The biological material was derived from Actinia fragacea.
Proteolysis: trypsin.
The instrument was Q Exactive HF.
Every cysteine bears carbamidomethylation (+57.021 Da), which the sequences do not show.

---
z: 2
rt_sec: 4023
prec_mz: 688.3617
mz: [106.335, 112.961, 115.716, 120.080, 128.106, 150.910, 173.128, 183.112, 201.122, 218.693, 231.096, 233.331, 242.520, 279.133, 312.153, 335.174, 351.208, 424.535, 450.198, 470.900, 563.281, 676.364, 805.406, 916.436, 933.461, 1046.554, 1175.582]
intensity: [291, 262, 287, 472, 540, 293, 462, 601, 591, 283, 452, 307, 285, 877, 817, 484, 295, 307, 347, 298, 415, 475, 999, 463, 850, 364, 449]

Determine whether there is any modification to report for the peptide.
No, none.

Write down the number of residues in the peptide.
The peptide is 12 residues long.

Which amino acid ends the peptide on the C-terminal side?
K = lysine.

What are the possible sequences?
VTELQEIIDGMK
Assignment confidence: almost certain

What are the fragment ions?
805.406 is y7; 933.461 is y8; 312.153 is b3-H2O; 183.112 is b2-H2O; 201.122 is b2; 335.174 is y3; 676.364 is y6; 916.436 is y8-NH3; 173.128 is a2; 231.096 is int(TE); 1175.582 is y10; 563.281 is y5; 1046.554 is y9; 450.198 is y4

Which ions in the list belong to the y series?
y3, y4, y5, y6, y7, y8, y9 and y10.

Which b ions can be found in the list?
b2.